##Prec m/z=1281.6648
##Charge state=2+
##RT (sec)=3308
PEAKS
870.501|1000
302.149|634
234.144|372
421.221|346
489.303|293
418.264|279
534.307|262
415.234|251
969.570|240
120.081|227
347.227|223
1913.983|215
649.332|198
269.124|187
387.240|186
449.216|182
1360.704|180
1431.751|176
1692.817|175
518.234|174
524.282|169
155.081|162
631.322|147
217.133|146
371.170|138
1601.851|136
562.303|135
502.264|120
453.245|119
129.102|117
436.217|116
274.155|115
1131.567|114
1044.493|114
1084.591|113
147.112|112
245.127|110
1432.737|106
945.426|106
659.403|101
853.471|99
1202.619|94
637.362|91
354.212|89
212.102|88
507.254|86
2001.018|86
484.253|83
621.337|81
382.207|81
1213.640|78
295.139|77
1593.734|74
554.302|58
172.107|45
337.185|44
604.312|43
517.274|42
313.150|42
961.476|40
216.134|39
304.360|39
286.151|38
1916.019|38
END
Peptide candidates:
* FPGM(ox)LSPSKGIAFEDVPNGLAALSK (prob. 95%)
PTMs: oxidation on M4 | Monoisotopic mass: 2561.3200 Da | Precursor error: -1.9 ppm | Explained intensity: 62% | Cleavages seen: 15 of 24 | Measured neutral mass: 2561.315 Da
Interpreted peaks:
imm F: 120.08
y1-H2O: 129.10
y1: 147.11
int PG: 155.08
int PN: 212.10
y2-H2O: 216.13
a2: 217.13
y2: 234.14
b2: 245.13
int PNG: 269.12
a3: 274.16
b3: 302.15
y3: 347.23
int PNGL: 382.21
y4: 418.26
int PNGLA: 453.25
y5: 489.30
int PNGLAA: 524.28
y7: 659.40
y9-NH3: 853.47
y9: 870.50
b9: 961.48
y10: 969.57
y11: 1084.59
b11: 1131.57
b12: 1202.62
y12: 1213.64
y13: 1360.70
y14: 1431.75
b15: 1593.73
y16: 1601.85
b16: 1692.82

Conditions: The sample under study is from Prorocentrum donghaiense. Sample details: material: cells (field phytoplankton); setting: coastal sea, dinoflagellate bloom area; extract: tryptic peptides, high-pH reversed-phase fraction. Digestion: trypsin. MS instrument: Q Exactive HF | fragmentation: HCD.